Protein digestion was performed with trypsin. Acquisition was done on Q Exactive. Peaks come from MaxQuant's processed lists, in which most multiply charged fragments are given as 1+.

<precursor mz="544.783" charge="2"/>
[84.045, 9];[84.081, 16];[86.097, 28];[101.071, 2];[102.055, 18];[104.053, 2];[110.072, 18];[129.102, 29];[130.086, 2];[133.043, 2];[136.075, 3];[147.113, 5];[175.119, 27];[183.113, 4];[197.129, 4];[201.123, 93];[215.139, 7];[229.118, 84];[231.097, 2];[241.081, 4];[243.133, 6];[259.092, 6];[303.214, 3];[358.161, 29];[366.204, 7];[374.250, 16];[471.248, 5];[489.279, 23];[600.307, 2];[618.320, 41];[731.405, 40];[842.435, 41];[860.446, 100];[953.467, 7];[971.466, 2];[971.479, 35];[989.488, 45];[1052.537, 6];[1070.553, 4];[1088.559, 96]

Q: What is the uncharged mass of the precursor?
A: 1087.551 Da; that is (m/z − 1.00728) times 2.

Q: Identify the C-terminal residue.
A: K, that is, lysine.

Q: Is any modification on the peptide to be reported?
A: Negative.

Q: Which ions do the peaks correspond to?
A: 84.05 [immonium E-H2O], 84.08 [immonium K-NH3], 86.10 [immonium L/I], 102.06 [immonium E], 129.10 [y1-H2O], 130.09 [y1-NH3], 147.11 [y1], 201.12 [a2], 215.14 [internal EL-CO], 229.12 [b2], 243.13 [internal EL], 358.16 [b3], 366.20 [y6^2+], 471.25 [b4], 489.28 [y4], 600.31 [y5-H2O], 618.32 [y5], 731.41 [y6], 842.44 [y7-H2O], 860.45 [y7], 1088.56 [precursor]

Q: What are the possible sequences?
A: IDELEREGK (prob. 99%)

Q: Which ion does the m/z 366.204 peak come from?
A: The peak at m/z 366.204 is assigned to y6^2+, which represents the last 6 residues (LEREGK), charge 2+.

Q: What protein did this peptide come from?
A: Methyltransferase domain-containing protein (NEMVEDRAFT_v1g221347, A7T2F0), residues 289 to 297 (not unique: other genes encoding it, 1).

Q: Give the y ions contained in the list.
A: y1, y4, y5, y6 and y7.